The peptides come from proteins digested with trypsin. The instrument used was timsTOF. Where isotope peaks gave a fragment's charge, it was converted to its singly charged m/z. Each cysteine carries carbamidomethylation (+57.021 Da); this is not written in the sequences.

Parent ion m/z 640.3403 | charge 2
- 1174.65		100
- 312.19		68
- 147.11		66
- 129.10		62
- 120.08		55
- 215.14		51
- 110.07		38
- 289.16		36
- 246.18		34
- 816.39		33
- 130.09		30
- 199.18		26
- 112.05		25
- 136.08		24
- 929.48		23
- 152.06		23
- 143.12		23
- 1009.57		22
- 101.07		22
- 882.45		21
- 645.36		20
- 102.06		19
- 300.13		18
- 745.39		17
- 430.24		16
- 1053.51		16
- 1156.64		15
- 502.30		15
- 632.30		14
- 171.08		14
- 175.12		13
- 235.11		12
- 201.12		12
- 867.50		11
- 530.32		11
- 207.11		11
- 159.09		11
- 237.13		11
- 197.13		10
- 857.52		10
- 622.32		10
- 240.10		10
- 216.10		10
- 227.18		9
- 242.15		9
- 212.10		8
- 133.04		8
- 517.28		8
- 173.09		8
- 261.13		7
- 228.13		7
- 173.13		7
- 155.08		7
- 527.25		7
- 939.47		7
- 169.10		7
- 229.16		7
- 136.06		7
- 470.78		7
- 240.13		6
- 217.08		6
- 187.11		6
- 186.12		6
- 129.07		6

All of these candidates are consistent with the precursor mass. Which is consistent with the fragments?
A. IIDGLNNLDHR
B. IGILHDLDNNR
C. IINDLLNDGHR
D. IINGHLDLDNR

Best fit: D
The b and y ion matches total 4 for A, 2 for B, 5 for C and 10 for D.

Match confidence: 0.99
Ion assignments: imm. H = 110.07; y1 = 175.12; a2 = 199.18; b2 = 227.18; y2 = 289.16; b8-NH3²⁺ = 430.24; y4 = 517.28; y9²⁺ = 527.25; y5 = 632.30; y6 = 745.39; y7 = 882.45; y8 = 939.47; y9 = 1053.51